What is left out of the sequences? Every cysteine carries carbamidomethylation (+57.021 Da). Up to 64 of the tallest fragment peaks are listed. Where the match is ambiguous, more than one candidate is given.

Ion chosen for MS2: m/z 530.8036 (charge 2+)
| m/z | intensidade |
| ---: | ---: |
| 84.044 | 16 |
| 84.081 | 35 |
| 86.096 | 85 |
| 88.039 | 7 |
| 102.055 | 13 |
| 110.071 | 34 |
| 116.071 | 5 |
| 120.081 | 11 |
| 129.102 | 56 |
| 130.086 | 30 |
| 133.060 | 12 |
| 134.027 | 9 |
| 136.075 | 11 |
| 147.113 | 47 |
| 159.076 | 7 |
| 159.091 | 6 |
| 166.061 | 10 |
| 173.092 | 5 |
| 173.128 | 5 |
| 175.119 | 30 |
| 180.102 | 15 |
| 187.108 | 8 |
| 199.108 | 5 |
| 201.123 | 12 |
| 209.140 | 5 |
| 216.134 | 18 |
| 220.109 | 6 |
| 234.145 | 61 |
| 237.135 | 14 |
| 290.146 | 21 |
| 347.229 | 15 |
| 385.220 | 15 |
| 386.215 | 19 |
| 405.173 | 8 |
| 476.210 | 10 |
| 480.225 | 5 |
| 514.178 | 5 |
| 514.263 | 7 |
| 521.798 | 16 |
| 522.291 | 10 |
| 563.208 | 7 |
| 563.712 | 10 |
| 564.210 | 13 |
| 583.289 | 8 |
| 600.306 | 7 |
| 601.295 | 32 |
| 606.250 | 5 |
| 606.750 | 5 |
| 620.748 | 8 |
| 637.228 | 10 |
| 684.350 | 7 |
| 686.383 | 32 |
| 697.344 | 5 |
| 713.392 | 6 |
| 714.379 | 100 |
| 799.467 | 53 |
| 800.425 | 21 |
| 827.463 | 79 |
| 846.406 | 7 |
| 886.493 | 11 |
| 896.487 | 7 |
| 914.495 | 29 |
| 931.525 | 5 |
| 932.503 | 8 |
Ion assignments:
84.044  imm. E-H2O
84.081  imm. K-NH3
86.096  imm. L/I
88.039  imm. D
102.055  imm. E
129.102  y1-H2O
130.086  y1-NH3
147.113  y1
173.128  int SL-CO
201.123  int SL
216.134  y2-H2O
234.145  y2
347.229  y3
385.220  b3
514.263  b4
521.798  precursor-H2O^2
522.291  precursor-NH3^2
583.289  b5-H2O
601.295  b5
686.383  a6
714.379  b6
799.467  a7
827.463  b7
886.493  y8-H2O
896.487  b8-H2O
914.495  b8
Best match: RIDESLLSK
Probability correct: 0.99
Elemental formula: C45H81N13O16
Monoisotopic mass: 1059.5924 Da
Explained intensity: 68%
Bond coverage: 6 of 8
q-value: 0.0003
Measured neutral mass: 1059.593 Da

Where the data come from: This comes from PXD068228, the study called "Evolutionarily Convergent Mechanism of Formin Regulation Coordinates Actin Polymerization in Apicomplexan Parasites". This sample is of Toxoplasma gondii ME49 origin. Conditions of this sample: strain: ME49; extract: in-gel tryptic digest. Enzyme used for proteolysis: trypsin. Which instrument? Orbitrap Eclipse.